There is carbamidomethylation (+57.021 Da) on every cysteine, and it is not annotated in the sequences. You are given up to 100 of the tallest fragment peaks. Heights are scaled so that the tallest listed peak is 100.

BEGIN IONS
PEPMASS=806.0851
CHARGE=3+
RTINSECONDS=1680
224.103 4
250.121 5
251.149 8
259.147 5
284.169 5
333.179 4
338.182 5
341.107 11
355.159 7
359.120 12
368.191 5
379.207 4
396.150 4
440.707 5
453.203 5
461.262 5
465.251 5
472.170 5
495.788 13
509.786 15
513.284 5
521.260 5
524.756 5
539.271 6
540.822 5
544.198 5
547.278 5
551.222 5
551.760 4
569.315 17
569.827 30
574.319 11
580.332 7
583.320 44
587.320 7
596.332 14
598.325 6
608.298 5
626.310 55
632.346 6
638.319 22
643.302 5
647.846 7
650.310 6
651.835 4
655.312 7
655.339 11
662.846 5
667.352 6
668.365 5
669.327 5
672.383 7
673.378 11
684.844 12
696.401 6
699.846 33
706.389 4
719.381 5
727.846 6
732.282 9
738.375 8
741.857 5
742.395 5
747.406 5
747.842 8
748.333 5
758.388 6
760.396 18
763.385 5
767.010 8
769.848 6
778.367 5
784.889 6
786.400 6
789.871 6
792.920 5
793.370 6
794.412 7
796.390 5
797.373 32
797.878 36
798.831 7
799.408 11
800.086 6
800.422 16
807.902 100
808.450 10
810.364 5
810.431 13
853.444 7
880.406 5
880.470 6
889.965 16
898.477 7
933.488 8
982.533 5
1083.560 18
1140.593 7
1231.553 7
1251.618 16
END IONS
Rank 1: HLSDGKPLGIFPAGEVSTYKDGK (probable)
PTMs: none; Calculated monoisotopic mass: 2415.2434 Da; Precursor mass error: -4.1 ppm; Matched intensity: 31%; Backbone bonds with an ion: 10 of 22; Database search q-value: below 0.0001; Neutral mass: 2415.233 Da
Matched peaks: b2 251.149; b3 338.182; PAGE internal 355.159; b7²⁺ 368.191; b4 453.203; b10²⁺ 509.786; b11-H2O²⁺ 574.319; b11²⁺ 583.320; y12²⁺ 626.310; b6 638.319; y13²⁺ 699.846; b15²⁺ 760.396; y15²⁺ 784.889; prec-H2O³⁺ 800.086; prec-H2O³⁺ M+1 800.422; b17²⁺ 853.444; y17²⁺ 889.965; y19²⁺ 982.533; y21²⁺ 1083.560; y12 1251.618

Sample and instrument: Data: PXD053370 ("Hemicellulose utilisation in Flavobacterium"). The sample material stems from Flavobacterium sp. F52. The sample: strain: DSM2064 (UW101); material: whole cells; medium: minimal A medium with glucose. Digestion protease: trypsin. Instrument | Orbitrap Fusion.